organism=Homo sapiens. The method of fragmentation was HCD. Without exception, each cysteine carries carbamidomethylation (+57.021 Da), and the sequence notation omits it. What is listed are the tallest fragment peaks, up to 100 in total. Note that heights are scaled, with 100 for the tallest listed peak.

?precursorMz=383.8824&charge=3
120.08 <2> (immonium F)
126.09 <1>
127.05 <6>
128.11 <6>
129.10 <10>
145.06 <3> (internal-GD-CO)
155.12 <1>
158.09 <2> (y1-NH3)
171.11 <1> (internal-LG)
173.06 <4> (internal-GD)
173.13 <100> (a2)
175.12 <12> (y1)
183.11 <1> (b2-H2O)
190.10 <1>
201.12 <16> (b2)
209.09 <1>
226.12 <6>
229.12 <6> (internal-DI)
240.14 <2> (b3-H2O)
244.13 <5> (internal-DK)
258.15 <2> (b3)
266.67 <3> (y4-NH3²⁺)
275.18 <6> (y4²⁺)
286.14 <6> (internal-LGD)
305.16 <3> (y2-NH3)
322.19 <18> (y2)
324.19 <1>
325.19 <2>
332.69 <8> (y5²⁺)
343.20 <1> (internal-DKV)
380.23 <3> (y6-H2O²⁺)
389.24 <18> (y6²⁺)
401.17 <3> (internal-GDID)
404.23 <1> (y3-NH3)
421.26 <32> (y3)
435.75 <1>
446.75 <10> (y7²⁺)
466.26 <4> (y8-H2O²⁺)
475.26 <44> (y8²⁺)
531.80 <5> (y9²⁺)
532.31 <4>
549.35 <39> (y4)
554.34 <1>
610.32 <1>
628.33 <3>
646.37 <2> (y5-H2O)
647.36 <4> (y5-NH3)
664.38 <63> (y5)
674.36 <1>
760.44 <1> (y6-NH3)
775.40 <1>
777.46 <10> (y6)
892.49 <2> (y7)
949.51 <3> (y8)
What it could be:
#1 SLGDIDKVFR 0.99
Modified residues: none
Formula: C51H84N14O16
Calculated monoisotopic mass: 1148.6190 Da
Precursor mass error: +5.6 ppm
Cleavages seen: 9 of 9
Protein: Semaphorin-7A (SEMA7A, O75326)
Protein positions: 338-347
Neutral mass: 1148.625 Da
Stretches of unproven order: none